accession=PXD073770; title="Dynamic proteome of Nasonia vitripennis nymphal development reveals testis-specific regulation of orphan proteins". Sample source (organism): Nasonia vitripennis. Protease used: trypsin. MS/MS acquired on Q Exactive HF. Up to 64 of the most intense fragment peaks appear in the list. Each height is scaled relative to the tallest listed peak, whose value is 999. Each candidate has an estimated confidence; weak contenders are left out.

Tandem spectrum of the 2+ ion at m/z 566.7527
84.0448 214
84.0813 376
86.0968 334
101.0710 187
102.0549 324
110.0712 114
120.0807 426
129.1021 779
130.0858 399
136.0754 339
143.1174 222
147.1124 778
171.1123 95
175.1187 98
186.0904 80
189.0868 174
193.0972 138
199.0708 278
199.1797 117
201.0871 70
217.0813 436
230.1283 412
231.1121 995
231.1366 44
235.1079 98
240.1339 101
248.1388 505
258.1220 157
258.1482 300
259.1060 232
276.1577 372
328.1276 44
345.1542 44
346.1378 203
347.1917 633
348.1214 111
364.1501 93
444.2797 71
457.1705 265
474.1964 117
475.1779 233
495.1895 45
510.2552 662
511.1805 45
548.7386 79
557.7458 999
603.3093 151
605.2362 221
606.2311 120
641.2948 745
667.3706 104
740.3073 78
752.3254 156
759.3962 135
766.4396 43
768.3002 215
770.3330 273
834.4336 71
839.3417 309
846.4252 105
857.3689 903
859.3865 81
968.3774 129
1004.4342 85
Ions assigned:
147.11	y1+
276.16	y2+
347.19	y3+
510.26	y4+
641.29	y5+
770.33	y6+
857.37	y7+
1004.43	y8+
129.10	y1-H2O+
130.09	y1-NH3+
752.33	y6-H2O+
258.12	b2-H2O+
259.11	b2-NH3+
345.15	b3-H2O+
346.14	b3-NH3+
474.20	b4-H2O+
475.18	b4-NH3+
605.24	b5-H2O+
768.30	b6-H2O+
839.34	b7-H2O+
968.38	b8-H2O+
101.07	a1+
248.14	a2+
557.75	p-H2O++
189.09	int. SE-CO
199.07	int. SE-H2O
201.09	int. AE
217.08	int. SE
235.11	int. FS
348.12	int. SEM
364.15	int. FSE
495.19	int. FSEM
511.18	int. SEMY
84.04	imm. E-H2O
84.08	imm. K-NH3
102.05	imm. E
120.08	imm. F
136.08	imm. Y
Leading candidate: QFSEMYAEK (confidence 99%)
PTMs: none
Calculated monoisotopic mass: 1131.4907 Da
Precursor mass error: +0.2 ppm
Species: Nasonia vitripennis
Neutral mass: 1131.491 Da
Residues the ladder does not order: none